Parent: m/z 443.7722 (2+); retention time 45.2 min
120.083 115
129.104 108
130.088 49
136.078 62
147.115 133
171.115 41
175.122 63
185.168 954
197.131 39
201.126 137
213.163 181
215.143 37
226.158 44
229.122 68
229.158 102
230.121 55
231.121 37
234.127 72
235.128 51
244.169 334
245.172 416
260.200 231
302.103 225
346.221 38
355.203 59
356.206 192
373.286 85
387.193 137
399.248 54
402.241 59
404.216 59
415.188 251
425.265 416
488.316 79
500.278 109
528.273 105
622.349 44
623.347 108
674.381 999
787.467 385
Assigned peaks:
m/z 147.12: y1 +K
m/z 260.20: y2 +L
m/z 373.29: y3 +I
m/z 488.32: y4 +D
m/z 674.38: y6 +GE
m/z 787.47: y7 +L
m/z 213.16: b2 +VL
m/z 129.10: y1-H2O
m/z 130.09: y1-NH3
m/z 185.17: a2
m/z 171.12: int. LG
m/z 201.13: int. DI-CO
m/z 229.12: int. DI
m/z 302.10: int. GED
m/z 415.19: int. LGED
Peptide: VLGEDILK [0.99]
Theoretical neutral mass: 885.5171 Da | Intensity explained: 58% | Bond coverage: 6 of 7 | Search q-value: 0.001 | Protein match: Xanthine phosphoribosyltransferase (xpt, A0A1D2K871) | Location: 14-21 | Species: Brochothrix thermosphacta

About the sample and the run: The sample: material: bacterial cells; medium: meat simulation medium; time: exponential growth phase. For digestion, trypsin was used. Fragmentation by HCD; spectra measured on Q Exactive HF-X.